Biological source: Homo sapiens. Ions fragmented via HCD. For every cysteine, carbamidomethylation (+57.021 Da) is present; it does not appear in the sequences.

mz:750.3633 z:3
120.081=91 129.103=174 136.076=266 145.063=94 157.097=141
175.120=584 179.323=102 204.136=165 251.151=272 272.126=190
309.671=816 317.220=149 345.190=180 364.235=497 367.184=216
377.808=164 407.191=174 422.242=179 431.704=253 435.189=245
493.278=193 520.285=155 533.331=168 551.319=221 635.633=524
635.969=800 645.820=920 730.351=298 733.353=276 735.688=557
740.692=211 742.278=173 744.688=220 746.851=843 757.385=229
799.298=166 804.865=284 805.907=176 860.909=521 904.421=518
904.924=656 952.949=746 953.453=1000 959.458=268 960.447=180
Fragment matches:
y1: 175.12
y5^2: 309.67
y6^2: 367.18
y7^2: 431.70
y11^2: 645.82
y13^2: 746.85
y15^2: 860.91
y16^2: 904.42
y17^2: 952.95
y17^3: 635.63
b3: 345.19
b7: 757.39
parent-NH3^3: 744.69
y17^3 iso1: 635.97
y16^2 iso1: 904.92
y17^2 iso1: 953.45
Proposed peptide: TSRPSLDSDVSLEEDRESAR
Estimated confidence: 90%
Modified residues: none
Precursor error: +5.0 ppm
Intensity explained: 59%
Bonds covered: 9 of 19
Species: Homo sapiens
Observed mass: 2248.068 Da
Stretches of unproven order: T1-R3, L6-D7, S8-D9, V10-E13, R16-A19